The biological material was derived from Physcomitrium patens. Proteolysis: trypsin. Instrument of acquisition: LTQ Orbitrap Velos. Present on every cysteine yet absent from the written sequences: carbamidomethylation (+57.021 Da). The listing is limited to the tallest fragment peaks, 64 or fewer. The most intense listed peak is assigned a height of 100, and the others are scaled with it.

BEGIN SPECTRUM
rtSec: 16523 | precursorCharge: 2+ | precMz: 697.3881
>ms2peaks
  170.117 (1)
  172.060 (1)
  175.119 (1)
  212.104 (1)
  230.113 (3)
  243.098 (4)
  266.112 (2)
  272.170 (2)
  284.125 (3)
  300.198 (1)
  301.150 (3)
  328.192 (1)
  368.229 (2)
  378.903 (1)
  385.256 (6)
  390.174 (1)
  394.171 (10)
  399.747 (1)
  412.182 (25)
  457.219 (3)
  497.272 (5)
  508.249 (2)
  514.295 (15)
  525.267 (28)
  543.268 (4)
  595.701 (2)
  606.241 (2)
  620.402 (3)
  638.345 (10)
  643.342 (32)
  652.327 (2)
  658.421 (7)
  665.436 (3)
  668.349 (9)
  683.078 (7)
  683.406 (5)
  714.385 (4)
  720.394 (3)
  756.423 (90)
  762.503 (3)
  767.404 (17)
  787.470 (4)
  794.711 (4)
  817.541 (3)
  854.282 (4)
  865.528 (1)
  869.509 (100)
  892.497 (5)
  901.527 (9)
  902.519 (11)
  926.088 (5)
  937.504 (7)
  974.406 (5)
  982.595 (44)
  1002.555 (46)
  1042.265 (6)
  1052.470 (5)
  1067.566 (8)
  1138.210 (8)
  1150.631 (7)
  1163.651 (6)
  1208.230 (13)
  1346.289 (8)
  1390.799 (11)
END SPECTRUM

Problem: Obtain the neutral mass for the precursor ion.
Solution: It is 1392.762 Da, since (m/z − 1.00728) × 2 gives that value.

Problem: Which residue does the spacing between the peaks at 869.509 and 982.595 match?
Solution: The gap amounts to 113.086; the matching residue is leucine or isoleucine (L/I) at residue mass 113.084.

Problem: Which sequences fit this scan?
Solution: (pyro)-QATQLLLEEPIR
Confidence in the match: high
Other possibilities: -

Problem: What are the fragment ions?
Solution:
175.119  y1
385.256  y3
514.295  y4
643.342  y5
756.423  y6
869.509  y7
982.595  y8
284.125  b3
412.182  b4
525.267  b5
638.345  b6
368.229  y3-NH3
497.272  y4-NH3
266.112  b3-H2O
394.171  b4-H2O
212.104  int. TQ-H2O
230.113  int. TQ
301.150  int. ATQ